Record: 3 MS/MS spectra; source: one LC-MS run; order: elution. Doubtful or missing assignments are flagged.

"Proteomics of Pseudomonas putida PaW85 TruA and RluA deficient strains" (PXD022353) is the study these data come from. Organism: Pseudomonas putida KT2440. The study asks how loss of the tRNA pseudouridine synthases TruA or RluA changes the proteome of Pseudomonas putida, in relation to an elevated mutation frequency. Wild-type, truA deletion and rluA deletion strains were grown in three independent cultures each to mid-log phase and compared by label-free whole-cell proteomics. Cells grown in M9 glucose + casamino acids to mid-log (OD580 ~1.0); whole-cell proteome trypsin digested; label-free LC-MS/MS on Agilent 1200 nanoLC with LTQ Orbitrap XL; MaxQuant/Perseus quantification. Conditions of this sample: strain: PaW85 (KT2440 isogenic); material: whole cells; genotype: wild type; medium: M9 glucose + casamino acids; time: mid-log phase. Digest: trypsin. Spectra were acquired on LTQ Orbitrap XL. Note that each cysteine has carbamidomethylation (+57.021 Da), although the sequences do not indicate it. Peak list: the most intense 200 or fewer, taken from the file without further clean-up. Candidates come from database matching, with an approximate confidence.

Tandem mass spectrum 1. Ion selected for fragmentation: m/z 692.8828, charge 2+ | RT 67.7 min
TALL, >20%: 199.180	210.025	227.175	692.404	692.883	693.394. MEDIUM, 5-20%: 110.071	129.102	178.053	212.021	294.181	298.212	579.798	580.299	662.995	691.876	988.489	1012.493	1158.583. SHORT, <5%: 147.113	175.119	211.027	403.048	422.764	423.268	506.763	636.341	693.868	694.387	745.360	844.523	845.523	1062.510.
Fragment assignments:
110.071,imm. H
129.102,y1-H2O
147.113,y1
199.180,a2
227.175,b2
294.181,y2
298.212,b3
579.798,y10++
580.299,y10++ isotope
636.341,y11++
692.883,prec++
745.360,y6
988.489,y8
1158.583,y10
Sequences that fit: {"LLAVDKHNAEFK": "secure"}
Modifications: none
Explained intensity: 37%
Bonds covered: 7 of 11
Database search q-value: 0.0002

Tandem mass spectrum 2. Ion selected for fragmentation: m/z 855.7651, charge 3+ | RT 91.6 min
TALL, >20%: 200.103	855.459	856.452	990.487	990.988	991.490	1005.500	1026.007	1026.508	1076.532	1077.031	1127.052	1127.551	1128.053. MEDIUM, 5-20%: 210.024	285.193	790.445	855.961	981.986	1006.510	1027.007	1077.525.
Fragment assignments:
200.103,b3
790.445,y8
990.487,y19++
990.988,y19++ isotope
991.490,y19++ 2nd isotope
1026.007,y20++
1026.508,y20++ isotope
1027.007,y20++ 2nd isotope
1076.532,y21++
1077.031,y21++ isotope
1077.525,y21++ 2nd isotope
1127.052,y22++
1127.551,y22++ isotope
1128.053,y22++ 2nd isotope
Sequences that fit: {"AGAITTAPNESSGDLKFDGNKVSGTK": "uncertain"}

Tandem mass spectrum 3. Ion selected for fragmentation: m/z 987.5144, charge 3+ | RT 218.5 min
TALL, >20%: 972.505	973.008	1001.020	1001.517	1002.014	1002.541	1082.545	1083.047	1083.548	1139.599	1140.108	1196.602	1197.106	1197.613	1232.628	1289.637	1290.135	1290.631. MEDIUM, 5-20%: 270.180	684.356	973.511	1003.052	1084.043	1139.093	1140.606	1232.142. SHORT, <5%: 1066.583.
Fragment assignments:
270.180,b3
684.356,b7
972.505,y18++
973.008,y18++ isotope
973.511,y18++ 2nd isotope
1001.020,y19++
1001.517,y19++ isotope
1002.014,y19++ 2nd isotope
1082.545,y20++
1083.047,y20++ isotope
1083.548,y20++ 2nd isotope
1084.043,y20++ 3rd isotope
1139.093,y21++
1139.599,y21++ isotope
1140.108,y21++ 2nd isotope
1140.606,y21++ 3rd isotope
1196.602,y22++
1197.106,y22++ isotope
1197.613,y22++ 2nd isotope
1289.637,y24++
1290.135,y24++ isotope
1290.631,y24++ 2nd isotope
Sequences that fit: {"VGILDADIYGPSQGVMFGIAEGTRPQIR": "probable"}
Modifications: none
Explained intensity: 90%
Bonds covered: 7 of 27
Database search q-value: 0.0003